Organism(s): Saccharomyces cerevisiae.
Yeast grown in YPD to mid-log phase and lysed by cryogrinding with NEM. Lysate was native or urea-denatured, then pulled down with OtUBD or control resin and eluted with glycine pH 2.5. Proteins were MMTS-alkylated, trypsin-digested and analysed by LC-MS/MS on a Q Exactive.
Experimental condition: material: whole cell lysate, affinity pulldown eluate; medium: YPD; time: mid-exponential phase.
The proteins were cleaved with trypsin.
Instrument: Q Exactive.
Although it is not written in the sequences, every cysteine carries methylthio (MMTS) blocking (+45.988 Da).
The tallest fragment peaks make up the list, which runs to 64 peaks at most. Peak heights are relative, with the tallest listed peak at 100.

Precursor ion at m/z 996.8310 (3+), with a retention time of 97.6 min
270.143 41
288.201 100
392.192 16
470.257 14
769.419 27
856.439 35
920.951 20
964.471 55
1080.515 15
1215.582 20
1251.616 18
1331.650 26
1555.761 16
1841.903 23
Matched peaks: 288.201 y(2) +LR, 769.419 y(7), 856.439 y(8) +S, 1555.761 y(15), 920.951 y(18)++ +PST, 964.471 y(19)++ +S, 1215.582 y(24)++, 270.143 b(3)-H2O, 470.257 b(5)-H2O
Top hit: LSSLSASTSNISPSTSSTSISHSPTPAN(deam)LR
Estimated probability: 0.60
Other possibilities: nothing close
Observed mass: 2987.471 Da